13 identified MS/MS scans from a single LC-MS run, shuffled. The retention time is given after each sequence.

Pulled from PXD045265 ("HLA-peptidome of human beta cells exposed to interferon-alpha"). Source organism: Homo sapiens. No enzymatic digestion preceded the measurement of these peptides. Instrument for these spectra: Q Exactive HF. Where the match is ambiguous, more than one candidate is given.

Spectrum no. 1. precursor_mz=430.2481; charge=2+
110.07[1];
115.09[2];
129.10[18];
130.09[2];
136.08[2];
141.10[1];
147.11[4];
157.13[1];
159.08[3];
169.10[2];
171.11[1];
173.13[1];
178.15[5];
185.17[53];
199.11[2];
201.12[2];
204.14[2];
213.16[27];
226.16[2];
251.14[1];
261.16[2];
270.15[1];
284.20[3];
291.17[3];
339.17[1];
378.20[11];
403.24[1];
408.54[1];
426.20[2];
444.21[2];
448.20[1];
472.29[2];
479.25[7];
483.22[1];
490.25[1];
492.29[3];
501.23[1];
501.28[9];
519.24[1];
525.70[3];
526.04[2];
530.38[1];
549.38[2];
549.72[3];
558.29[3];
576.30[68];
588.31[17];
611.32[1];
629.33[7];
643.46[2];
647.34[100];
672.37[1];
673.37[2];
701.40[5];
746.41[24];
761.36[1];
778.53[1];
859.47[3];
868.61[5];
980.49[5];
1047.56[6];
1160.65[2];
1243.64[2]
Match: IVAPTSSGK
Match confidence: confident
Peak identities: 147.11 (y1), 204.14 (y2), 291.17 (y3), 378.20 (y4), 479.25 (y5), 576.30 (y6), 647.34 (y7), 746.41 (y8), 213.16 (b2), 284.20 (b3), 129.10 (y1-H2O), 130.09 (y1-NH3), 558.29 (y6-H2O), 629.33 (y7-H2O), 185.17 (a2), 141.10 (internal AP-CO), 169.10 (internal AP), 171.11 (internal VA), 199.11 (internal PT), 270.15 (internal APT)
Elution time: 28.0 minutes

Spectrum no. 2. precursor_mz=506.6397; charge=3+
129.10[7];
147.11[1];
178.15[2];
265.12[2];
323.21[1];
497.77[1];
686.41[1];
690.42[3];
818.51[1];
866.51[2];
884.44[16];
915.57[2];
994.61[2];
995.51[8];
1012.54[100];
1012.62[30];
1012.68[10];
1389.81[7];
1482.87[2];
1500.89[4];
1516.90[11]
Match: KTYIPPKGETKKK
Match confidence: confident
Peak identities: 147.11 (y1), 690.42 (y6), 818.51 (y7), 915.57 (y8), 1012.62 (y9), 1389.81 (y12), 686.41 (b12++), 129.10 (y1-H2O), 994.61 (y9-H2O), 323.21 (internal PPK)
Elution time: 21.2 minutes

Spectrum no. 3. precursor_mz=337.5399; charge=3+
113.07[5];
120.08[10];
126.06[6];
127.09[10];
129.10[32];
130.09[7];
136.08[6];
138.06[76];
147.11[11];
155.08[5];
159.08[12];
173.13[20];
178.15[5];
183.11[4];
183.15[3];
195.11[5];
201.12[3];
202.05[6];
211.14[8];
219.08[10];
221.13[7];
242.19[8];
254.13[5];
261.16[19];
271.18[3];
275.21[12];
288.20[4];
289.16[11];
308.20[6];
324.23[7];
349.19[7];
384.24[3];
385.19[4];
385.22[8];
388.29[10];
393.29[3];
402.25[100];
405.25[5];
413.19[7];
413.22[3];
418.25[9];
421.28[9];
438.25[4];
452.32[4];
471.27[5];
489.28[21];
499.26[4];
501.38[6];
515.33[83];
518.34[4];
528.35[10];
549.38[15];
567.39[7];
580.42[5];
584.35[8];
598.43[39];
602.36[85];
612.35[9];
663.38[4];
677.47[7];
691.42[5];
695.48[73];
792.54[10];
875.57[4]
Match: AM(+15.99)PPPLLKK
Match confidence: confident
Peak identities: 147.11 (y1), 275.21 (y2), 388.29 (y3), 501.38 (y4), 598.43 (y5), 695.48 (y6), 792.54 (y7), 219.08 (b2), 413.19 (b4), 129.10 (y1-H2O), 130.09 (y1-NH3), 875.57 (y8-CH4SO), 155.08 (b2-CH4SO), 349.19 (b4-CH4SO), 385.19 (a4), 308.20 (internal PPL), 324.23 (internal PLL), 405.25 (internal PPPL), 421.28 (internal PPLL), 452.32 (internal PLLK), 518.34 (internal PPPLL), 549.38 (internal PPLLK)
Elution time: 31.9 minutes

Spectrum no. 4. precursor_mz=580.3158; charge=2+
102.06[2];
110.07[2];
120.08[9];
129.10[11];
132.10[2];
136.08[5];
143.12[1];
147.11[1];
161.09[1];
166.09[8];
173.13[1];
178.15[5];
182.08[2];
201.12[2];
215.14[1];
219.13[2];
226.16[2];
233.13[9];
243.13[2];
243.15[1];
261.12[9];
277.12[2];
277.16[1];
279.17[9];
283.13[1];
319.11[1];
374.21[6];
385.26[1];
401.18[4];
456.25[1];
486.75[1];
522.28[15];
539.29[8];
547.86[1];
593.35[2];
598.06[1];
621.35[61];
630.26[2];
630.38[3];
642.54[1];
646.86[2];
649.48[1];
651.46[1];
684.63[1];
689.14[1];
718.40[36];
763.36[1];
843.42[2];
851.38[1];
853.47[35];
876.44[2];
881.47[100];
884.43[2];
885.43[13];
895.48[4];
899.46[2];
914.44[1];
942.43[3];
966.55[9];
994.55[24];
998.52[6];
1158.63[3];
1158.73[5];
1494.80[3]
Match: IRHDVPYLF
Match confidence: confident
Peak identities: 166.09 (y1), 279.17 (y2), 539.29 (y4), 522.28 (b4), 621.35 (b5), 718.40 (b6), 881.47 (b7), 994.55 (b8), 593.35 (a5), 853.47 (a7), 966.55 (a8), 233.13 (internal PY-CO), 261.12 (internal PY), 277.16 (internal YL), 374.21 (internal PYL), 110.07 (imm H), 120.08 (imm F), 136.08 (imm Y)
Elution time: 58.3 minutes

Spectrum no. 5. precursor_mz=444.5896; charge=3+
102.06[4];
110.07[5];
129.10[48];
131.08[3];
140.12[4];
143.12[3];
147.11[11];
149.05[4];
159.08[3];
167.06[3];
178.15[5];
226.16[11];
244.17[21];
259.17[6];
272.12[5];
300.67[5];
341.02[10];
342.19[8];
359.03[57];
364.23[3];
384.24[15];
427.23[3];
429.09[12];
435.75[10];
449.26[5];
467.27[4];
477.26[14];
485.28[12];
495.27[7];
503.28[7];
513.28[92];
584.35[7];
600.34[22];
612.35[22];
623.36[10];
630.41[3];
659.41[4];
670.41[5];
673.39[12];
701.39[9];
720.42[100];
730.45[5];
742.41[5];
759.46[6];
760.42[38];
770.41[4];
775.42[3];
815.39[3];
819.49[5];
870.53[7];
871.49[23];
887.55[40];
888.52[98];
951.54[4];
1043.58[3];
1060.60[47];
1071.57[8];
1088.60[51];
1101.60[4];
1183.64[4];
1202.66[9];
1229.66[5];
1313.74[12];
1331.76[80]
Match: RLNEVPKNHPK
Match confidence: confident
Peak identities: 147.11 (y1), 244.17 (y2), 495.27 (y4), 623.36 (y5), 720.42 (y6), 819.49 (y7), 384.24 (b3), 513.28 (b4), 612.35 (b5), 951.54 (b8), 1088.60 (b9), 129.10 (y1-H2O), 226.16 (y2-H2O), 477.26 (y4-H2O), 467.27 (b8-H2O++), 1071.57 (b9-NH3), 485.28 (a4), 584.35 (a5), 1060.60 (a9), 1331.76 (p), 102.06 (imm E), 110.07 (imm H)
Elution time: 22.7 minutes

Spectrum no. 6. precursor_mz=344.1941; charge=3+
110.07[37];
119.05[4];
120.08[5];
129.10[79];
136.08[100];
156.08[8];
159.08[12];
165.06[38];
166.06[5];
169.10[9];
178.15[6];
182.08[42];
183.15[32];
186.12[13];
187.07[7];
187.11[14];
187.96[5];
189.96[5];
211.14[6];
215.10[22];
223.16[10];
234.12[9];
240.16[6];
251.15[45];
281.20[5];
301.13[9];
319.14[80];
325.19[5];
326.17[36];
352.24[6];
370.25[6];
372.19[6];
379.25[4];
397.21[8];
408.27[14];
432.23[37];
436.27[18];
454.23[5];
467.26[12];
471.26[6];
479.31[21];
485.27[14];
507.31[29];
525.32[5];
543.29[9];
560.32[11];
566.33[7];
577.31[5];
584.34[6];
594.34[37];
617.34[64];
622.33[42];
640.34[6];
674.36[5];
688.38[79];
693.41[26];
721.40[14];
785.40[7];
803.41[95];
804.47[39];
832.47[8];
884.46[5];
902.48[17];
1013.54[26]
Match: KVDAGKLHY
Match confidence: confident
Peak identities: 182.08 (y1), 319.14 (y2), 432.23 (y3), 560.32 (y4), 617.34 (y5), 688.38 (y6), 803.41 (y7), 902.48 (y8), 471.26 (b5), 301.13 (y2-H2O), 543.29 (y4-NH3), 785.40 (y7-H2O), 884.46 (y8-H2O), 211.14 (b2-NH3), 325.19 (b3-H2O), 326.17 (b3-NH3), 397.21 (b4-NH3), 454.23 (b5-NH3), 832.47 (b8-NH3), 159.08 (internal DA-CO), 186.12 (internal GK), 187.07 (internal DA), 187.11 (internal VD-CO), 215.10 (internal VD), 223.16 (internal LH-CO), 251.15 (internal LH), 370.25 (internal AGKL), 372.19 (internal DAGK), 379.25 (internal KLH), 436.27 (internal GKLH), 110.07 (imm H), 136.08 (imm Y)
Elution time: 29.8 minutes

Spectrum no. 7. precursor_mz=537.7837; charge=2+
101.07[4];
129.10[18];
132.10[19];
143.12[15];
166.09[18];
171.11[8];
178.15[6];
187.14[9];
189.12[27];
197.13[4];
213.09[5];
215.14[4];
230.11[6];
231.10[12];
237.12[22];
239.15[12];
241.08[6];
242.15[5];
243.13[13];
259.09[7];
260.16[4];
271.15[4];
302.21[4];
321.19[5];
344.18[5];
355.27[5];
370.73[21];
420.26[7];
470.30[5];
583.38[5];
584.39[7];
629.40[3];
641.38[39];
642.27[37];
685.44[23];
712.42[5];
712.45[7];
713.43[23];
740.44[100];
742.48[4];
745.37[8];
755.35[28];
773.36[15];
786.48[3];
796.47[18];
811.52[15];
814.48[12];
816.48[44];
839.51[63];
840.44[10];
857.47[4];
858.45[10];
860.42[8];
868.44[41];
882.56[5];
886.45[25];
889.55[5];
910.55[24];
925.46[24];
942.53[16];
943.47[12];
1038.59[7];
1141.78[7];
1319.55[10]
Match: EEMNRLLGI
Match confidence: confident
Peak identities: 132.10 (y1), 189.12 (y2), 302.21 (y3), 685.44 (y6), 816.48 (y7), 259.09 (b2), 773.36 (b6), 886.45 (b7), 943.47 (b8), 171.11 (y2-H2O), 241.08 (b2-H2O), 642.27 (b5-H2O), 755.35 (b6-H2O), 868.44 (b7-H2O), 925.46 (b8-H2O), 231.10 (a2), 745.37 (a6), 858.45 (a7)
Elution time: 67.0 minutes

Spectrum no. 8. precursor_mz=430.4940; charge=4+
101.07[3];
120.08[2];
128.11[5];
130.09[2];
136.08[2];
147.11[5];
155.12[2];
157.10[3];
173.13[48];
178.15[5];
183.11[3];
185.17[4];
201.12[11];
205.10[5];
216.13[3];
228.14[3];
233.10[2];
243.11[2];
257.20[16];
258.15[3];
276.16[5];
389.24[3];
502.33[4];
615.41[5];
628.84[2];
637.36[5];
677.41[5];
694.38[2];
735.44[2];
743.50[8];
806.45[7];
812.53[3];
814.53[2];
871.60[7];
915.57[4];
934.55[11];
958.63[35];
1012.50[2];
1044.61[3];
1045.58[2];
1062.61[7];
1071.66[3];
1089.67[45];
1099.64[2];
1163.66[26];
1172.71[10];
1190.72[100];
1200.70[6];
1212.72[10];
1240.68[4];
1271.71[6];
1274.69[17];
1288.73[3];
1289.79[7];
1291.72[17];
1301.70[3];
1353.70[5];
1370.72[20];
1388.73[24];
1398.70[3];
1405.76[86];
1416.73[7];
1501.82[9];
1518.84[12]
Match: TVINQTQKENLRKF
Match confidence: confident
Peak identities: 677.41 (y5), 806.45 (y6), 934.55 (y7), 1062.61 (y8), 1163.66 (y9), 1291.72 (y10), 1405.76 (y11), 1518.84 (y12), 201.12 (b2), 1045.58 (y8-NH3), 1274.69 (y10-NH3), 637.36 (y10-H2O++), 1388.73 (y11-NH3), 694.38 (y11-H2O++), 1501.82 (y12-NH3), 183.11 (b2-H2O), 173.13 (a2), 228.14 (internal IN), 243.11 (internal NQ), 258.15 (internal KE), 101.07 (imm Q), 120.08 (imm F)
Elution time: 35.4 minutes

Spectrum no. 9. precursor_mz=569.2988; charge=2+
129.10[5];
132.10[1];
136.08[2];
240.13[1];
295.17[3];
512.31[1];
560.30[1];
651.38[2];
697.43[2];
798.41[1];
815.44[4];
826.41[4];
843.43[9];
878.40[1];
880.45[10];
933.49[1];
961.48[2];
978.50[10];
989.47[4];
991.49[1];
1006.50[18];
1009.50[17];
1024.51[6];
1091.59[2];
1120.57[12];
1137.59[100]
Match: KENDRSLYI
Match confidence: confident
Peak identities: 132.10 (y1), 295.17 (y2), 651.38 (y5), 880.45 (y7), 1009.50 (y8), 843.43 (b7), 1006.50 (b8), 991.49 (y8-H2O), 240.13 (b2-H2O), 826.41 (b7-NH3), 989.47 (b8-NH3), 815.44 (a7), 978.50 (a8), 560.30 (p-H2O++), 1137.59 (p), 136.08 (imm Y)
Elution time: 38.5 minutes

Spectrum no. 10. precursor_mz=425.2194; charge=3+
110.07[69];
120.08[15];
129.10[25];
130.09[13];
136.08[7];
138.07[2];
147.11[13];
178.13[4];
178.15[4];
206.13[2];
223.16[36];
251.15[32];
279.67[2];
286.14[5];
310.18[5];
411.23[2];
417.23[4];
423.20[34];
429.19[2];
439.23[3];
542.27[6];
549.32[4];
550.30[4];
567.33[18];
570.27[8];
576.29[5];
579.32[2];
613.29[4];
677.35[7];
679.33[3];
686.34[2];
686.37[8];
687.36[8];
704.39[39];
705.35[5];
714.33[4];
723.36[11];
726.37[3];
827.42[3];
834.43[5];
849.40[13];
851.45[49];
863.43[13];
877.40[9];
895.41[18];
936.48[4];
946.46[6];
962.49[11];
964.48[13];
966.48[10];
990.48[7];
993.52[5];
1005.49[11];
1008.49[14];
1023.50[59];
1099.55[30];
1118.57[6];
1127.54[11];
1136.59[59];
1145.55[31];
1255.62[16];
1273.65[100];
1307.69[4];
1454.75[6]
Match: HLGDFHRTYK
Match confidence: confident
Peak identities: 147.11 (y1), 310.18 (y2), 411.23 (y3), 567.33 (y4), 704.39 (y5), 851.45 (y6), 966.48 (y7), 1023.50 (y8), 1136.59 (y9), 251.15 (b2), 423.20 (b4), 570.27 (b5), 863.43 (b7), 964.48 (b8), 1127.54 (b9), 129.10 (y1-H2O), 130.09 (y1-NH3), 549.32 (y4-H2O), 550.30 (y4-NH3), 686.37 (y5-H2O), 687.36 (y5-NH3), 834.43 (y6-NH3), 417.23 (y6-H2O++), 1005.49 (y8-H2O), 1118.57 (y9-H2O), 946.46 (b8-H2O), 223.16 (a2), 542.27 (a5), 936.48 (a8), 1099.55 (a9), 1273.65 (p), 286.14 (internal LGD), 110.07 (imm H), 120.08 (imm F), 136.08 (imm Y)
Elution time: 28.0 minutes

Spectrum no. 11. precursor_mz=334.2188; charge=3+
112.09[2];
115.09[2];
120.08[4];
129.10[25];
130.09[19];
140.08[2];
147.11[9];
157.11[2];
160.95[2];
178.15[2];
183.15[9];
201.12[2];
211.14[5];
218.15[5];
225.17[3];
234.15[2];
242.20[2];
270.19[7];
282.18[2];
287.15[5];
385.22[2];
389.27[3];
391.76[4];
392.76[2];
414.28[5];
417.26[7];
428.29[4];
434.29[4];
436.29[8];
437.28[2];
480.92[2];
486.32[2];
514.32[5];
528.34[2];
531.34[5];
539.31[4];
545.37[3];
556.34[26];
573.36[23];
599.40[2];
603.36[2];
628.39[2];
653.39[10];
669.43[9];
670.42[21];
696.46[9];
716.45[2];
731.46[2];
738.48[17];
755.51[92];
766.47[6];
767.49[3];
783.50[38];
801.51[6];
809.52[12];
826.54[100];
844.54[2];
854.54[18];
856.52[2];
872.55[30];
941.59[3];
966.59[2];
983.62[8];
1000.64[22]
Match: RLFRPLAK
Match confidence: confident
Peak identities: 147.11 (y1), 218.15 (y2), 428.29 (y4), 731.46 (y6), 844.54 (y7), 270.19 (b2), 417.26 (b3), 573.36 (b4), 670.42 (b5), 783.50 (b6), 854.54 (b7), 129.10 (y1-H2O), 130.09 (y1-NH3), 201.12 (y2-NH3), 556.34 (b4-NH3), 653.39 (b5-NH3), 766.47 (b6-NH3), 242.20 (a2), 389.27 (a3), 545.37 (a4), 755.51 (a6), 826.54 (a7), 1000.64 (p), 282.18 (internal PLA), 514.32 (internal LFRP), 112.09 (imm R-NH3), 120.08 (imm F)
Elution time: 31.5 minutes

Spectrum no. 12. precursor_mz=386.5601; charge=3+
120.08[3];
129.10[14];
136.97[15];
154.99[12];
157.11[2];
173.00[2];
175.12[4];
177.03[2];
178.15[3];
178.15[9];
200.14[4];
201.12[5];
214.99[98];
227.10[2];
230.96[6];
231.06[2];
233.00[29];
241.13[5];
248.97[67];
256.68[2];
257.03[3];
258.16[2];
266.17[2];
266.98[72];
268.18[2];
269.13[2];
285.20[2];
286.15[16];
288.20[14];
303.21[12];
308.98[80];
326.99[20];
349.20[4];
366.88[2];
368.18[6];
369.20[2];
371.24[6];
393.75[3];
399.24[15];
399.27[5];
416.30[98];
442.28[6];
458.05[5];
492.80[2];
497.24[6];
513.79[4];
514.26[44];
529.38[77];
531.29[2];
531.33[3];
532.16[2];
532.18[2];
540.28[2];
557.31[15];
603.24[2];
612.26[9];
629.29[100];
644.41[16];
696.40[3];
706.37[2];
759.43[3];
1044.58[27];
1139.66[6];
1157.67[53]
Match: RELDDLKRL
Match confidence: confident
Peak identities: 288.20 (y2), 416.30 (y3), 529.38 (y4), 644.41 (y5), 759.43 (y6), 286.15 (b2), 399.24 (b3), 514.26 (b4), 629.29 (b5), 513.79 (b8++), 399.27 (y3-NH3), 200.14 (y3-NH3++), 256.68 (y4-NH3++), 269.13 (b2-NH3), 497.24 (b4-NH3), 612.26 (b5-NH3), 258.16 (a2), 371.24 (a3), 1157.67 (p), 231.06 (internal DD), 285.20 (internal KR)
Elution time: 39.8 minutes

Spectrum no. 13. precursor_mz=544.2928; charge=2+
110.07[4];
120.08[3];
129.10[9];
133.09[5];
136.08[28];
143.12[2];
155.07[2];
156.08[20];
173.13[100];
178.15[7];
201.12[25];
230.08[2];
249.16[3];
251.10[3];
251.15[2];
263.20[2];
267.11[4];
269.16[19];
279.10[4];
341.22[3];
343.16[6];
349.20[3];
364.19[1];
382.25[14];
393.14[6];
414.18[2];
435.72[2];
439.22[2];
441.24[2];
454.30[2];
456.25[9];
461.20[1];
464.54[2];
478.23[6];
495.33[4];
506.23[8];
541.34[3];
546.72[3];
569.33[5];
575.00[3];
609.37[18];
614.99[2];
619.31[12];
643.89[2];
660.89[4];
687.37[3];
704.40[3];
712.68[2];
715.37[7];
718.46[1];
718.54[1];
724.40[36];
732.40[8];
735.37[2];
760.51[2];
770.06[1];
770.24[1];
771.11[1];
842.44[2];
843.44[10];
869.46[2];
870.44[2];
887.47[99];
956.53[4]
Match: SLYDNILLH
Match confidence: confident
Peak identities: 156.08 (y1), 269.16 (y2), 382.25 (y3), 495.33 (y4), 609.37 (y5), 724.40 (y6), 887.47 (y7), 201.12 (b2), 364.19 (b3), 251.15 (y2-H2O), 869.46 (y7-H2O), 870.44 (y7-NH3), 435.72 (y7-NH3++), 461.20 (b4-H2O), 173.13 (a2), 230.08 (internal DN), 251.10 (internal YD-CO), 279.10 (internal YD), 341.22 (internal NIL), 343.16 (internal DNI), 393.14 (internal YDN), 454.30 (internal NILL), 456.25 (internal DNIL), 506.23 (internal LYDN), 110.07 (imm H), 136.08 (imm Y)
Elution time: 73.2 minutes